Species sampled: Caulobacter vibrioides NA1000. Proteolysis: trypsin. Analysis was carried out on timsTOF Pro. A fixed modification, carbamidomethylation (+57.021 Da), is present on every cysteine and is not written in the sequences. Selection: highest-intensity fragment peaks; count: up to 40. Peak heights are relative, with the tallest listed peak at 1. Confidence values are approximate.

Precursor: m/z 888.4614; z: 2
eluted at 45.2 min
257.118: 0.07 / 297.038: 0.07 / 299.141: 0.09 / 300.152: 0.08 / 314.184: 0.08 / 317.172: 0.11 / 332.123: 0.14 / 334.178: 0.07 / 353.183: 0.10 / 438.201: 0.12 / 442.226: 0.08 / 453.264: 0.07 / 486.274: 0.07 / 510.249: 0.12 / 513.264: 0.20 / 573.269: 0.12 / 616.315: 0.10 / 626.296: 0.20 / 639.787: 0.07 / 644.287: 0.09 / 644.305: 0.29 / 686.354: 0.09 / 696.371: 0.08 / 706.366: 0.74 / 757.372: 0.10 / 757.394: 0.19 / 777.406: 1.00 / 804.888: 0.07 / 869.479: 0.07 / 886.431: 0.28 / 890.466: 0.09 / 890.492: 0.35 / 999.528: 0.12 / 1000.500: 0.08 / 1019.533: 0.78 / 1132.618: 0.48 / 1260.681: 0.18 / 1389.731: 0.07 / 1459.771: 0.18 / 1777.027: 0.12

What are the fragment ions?
| m/z | ion |
|---|---|
| 510.25 | y4 |
| 706.37 | y6 |
| 777.41 | y7 |
| 890.49 | y8 |
| 1019.53 | y9 |
| 1132.62 | y10 |
| 1260.68 | y12 |
| 1389.73 | y13 |
| 573.27 | b6 |
| 644.31 | b7 |
| 757.39 | b8 |
| 886.43 | b9 |
| 999.53 | b10 |
| 686.35 | y13-H2O^2 |
| 626.30 | b7-H2O |
| 616.32 | a7 |

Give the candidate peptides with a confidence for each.
ALMAEGAIEIAPVGFMR [confident]

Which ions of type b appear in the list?
b6, b7, b8, b9 and b10.

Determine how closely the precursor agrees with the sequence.
Calc. m/z 888.4628, error -1.5 ppm.

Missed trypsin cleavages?
None present.